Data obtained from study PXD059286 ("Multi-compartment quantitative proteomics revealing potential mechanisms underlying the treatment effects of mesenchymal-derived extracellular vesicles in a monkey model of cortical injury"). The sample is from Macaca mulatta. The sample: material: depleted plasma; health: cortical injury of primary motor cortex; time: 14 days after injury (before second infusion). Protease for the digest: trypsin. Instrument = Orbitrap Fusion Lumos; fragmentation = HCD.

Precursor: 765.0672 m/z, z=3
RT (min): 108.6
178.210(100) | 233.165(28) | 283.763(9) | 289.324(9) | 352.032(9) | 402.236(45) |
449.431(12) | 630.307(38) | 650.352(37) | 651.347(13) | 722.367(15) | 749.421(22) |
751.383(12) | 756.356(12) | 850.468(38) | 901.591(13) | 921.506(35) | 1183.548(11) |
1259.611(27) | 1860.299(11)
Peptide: LFKDIHFEGGDIATVFTPSAK (probable)
Modified residues: none; Formula: C107H161N25O31; Error: +0.3 ppm; Explained intensity: 58%; Measured neutral mass: 2292.180 Da; Order not shown by the fragments: L1-D11, F16-T17, P18-K21
Assigned peaks:
y4	402.24
y6 +FT	650.35
y7 +V	749.42
y8 +T	850.47
y9 +A	921.51
b11	1259.61
b11^2+	630.31
b13^2+ +IA	722.37
a2	233.17